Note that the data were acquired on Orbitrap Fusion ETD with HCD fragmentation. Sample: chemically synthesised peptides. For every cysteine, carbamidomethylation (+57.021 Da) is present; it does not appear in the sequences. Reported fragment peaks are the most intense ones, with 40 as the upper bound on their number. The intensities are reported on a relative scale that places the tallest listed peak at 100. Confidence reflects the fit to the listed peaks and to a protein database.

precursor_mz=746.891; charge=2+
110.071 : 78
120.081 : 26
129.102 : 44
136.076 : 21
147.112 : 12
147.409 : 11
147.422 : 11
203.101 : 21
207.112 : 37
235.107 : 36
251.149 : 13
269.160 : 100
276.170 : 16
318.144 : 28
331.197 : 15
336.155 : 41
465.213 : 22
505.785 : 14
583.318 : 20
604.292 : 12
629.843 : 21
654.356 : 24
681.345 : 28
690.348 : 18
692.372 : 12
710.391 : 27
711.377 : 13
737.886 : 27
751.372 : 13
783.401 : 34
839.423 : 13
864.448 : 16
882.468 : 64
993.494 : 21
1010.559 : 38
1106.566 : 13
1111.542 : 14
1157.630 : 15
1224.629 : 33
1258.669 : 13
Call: AYTFKVEASNLHL, probability 0.99
Modifications: none
Molecular formula: C69H105N17O20
Monoisotopic mass: 1491.7722 Da
Explained intensity: 81%
Bonds covered: 11 of 12
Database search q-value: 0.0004
Neutral mass: 1491.767 Da
Peptide ends: one end was not made by the enzyme
Order taken from the database: S9-N10
Peak labels: 269.16: y2 | 583.32: y5 | 654.36: y6 | 783.40: y7 | 882.47: y8 | 1010.56: y9 | 505.79: y9 2+ | 1157.63: y10 | 1258.67: y11 | 629.84: y11 2+ | 711.38: y12 2+ | 235.11: b2 | 336.16: b3 | 710.39: b6 | 839.42: b7 | 1111.54: b10 | 1224.63: b11 | 681.35: b12 2+ | 251.15: y2-H2O | 864.45: y8-H2O | 318.14: b3-H2O | 465.21: b4-H2O | 692.37: b6-H2O | 207.11: a2 | 737.89: prec-H2O 2+ | 276.17: int(FK) | 110.07: H immonium | 120.08: F immonium | 136.08: Y immonium